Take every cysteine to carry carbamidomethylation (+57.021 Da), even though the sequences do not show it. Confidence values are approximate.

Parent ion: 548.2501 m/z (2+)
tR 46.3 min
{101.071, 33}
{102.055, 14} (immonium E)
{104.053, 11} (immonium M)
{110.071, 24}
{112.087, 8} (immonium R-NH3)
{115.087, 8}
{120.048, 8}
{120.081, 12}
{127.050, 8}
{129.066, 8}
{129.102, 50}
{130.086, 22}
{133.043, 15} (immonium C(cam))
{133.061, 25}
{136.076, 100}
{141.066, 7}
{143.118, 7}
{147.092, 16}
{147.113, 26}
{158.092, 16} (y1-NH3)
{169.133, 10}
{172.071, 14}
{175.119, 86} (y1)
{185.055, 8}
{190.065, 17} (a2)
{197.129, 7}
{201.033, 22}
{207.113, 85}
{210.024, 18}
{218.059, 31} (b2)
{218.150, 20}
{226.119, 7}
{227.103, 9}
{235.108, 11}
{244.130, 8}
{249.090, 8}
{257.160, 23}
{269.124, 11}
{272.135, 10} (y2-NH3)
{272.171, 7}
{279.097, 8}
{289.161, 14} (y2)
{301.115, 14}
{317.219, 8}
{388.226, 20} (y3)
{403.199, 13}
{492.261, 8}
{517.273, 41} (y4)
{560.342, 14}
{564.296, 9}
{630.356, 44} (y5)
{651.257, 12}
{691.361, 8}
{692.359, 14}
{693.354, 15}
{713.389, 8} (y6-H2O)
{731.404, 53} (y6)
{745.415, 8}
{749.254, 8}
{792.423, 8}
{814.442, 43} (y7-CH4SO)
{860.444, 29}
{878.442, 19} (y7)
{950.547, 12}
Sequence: GCM(ox)TLEVNR
Reliability: confident
Calculated mass: 1094.4849 Da
Species: Homo sapiens
Precursor neutral mass: 1094.486 Da

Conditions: The sample was prepared from Homo sapiens. Proteins were digested with trypsin. MS/MS fragmentation: HCD.